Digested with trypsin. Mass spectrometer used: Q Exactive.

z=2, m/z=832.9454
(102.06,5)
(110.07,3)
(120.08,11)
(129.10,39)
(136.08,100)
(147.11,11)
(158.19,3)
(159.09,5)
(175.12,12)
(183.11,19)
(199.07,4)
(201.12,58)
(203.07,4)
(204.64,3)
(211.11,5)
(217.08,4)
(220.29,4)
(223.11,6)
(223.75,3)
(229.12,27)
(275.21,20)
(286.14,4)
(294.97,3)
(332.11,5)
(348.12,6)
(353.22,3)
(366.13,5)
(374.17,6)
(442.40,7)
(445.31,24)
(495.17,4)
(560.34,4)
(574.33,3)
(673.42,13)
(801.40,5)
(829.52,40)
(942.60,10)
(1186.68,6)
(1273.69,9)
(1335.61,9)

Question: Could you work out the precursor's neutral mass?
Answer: First m/z − 1.00728, then × 2: 1663.876 Da.

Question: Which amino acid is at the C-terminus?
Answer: The residue is lysine (K).

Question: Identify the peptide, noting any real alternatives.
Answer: EVYSDEIGVLDGIKK (confident)

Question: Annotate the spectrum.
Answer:
mz,ion
102.06,a1
129.10,y1-H2O
136.08,Y immonium
147.11,y1
201.12,a2
203.07,int(SD)
211.11,b2-H2O
229.12,b2
275.21,y2
286.14,int(LDG)
332.11,int(SDE)
348.12,int(YSD-H2O)
366.13,int(YSD)
374.17,b3-H2O
445.31,y4
495.17,int(YSDE)
560.34,y5
673.42,y6
829.52,y8
942.60,y9
1186.68,y11
1273.69,y12

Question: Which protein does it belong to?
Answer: Glutaconyl-CoA decarboxylase subunit alpha (HMPREF9195_01433, A0AA87TER5, Treponema medium), residues 266 to 280.